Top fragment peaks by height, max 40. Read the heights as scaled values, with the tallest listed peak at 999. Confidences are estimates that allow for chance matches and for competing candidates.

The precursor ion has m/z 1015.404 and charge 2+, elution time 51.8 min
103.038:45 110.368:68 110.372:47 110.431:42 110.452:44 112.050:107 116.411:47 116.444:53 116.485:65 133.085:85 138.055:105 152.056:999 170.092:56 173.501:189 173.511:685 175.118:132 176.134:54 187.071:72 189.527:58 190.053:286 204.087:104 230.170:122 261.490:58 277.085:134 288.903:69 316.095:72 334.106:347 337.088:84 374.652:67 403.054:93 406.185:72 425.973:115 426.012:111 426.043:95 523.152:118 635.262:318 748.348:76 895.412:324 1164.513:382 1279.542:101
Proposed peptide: [Acetyl]-M[Oxidation]M[Oxidation]EGLDDGPDFLSEEDR
Confidence: secure, 99%
Modified residues: acetylation on the N-terminus, oxidation on M1 and oxidation on M2
Calculated monoisotopic mass: 2028.7929 Da
Taxon: Homo sapiens
Order not fixed by the main ion series: E3-G4, L5-D6, G8-D10, S13-D16
Fragment ions: 175.118 y1 +R; 635.262 y5; 748.348 y6 +L; 895.412 y7 +F; 1164.513 y10 +GPD; 1279.542 y11 +D; 190.053 b1 +[Acetyl]-M[Oxidation]; 337.088 b2 +M[Oxidation]; 523.152 b4 +EG; 316.095 int. M[Oxidation]EG-H2O; 334.106 int. M[Oxidation]EG

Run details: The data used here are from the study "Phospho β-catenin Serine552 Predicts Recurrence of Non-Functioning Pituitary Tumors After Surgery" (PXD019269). The specimen is from Homo sapiens. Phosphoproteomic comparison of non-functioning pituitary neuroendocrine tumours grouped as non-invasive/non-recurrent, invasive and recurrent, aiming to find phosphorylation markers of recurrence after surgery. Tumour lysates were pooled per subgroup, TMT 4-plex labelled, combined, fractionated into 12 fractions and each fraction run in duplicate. Experimental condition: material: pituitary tumour tissue; clinical group: non-functioning pituitary tumour; extract: TiO2 phosphopeptide enrichment; tmt channels: non-invasive/non-recurrent (126), invasive (127, 129), recurrent (130); fraction: bRPLC fraction 3. Digested with trypsin. MS instrument: LTQ Orbitrap | fragmentation: HCD.